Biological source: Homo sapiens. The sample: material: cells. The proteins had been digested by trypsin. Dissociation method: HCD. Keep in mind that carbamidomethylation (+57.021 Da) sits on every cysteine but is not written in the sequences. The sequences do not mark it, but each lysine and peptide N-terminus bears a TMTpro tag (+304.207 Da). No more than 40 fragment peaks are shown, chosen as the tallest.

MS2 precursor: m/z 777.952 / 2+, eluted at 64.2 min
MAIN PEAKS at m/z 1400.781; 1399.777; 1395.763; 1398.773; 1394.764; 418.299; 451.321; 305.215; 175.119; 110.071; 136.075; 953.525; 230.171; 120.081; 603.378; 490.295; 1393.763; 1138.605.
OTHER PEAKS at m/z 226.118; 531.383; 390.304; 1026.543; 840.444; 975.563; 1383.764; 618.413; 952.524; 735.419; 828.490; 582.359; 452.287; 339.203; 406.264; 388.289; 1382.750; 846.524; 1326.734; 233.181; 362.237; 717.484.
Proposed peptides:
* GQIPQILYYR (confidence 90%)
Mods: only the fixed ones | Monoisotopic mass: 1553.8891 Da | Explained intensity: 18% | Bonds covered: 5 of 9 | Species: Homo sapiens | Precursor neutral mass: 1553.889 Da | Order not fixed by the main ion series: P4-Q5, I6-Y9
Explained peaks: 136.075 (Imm-Y) | 175.119 (y1+) | 305.215 (intact tag) | 362.237 (b1+) | 490.295 (b2+) | 603.378 (b3+) | 828.490 (b5+) | 952.524 (y7+)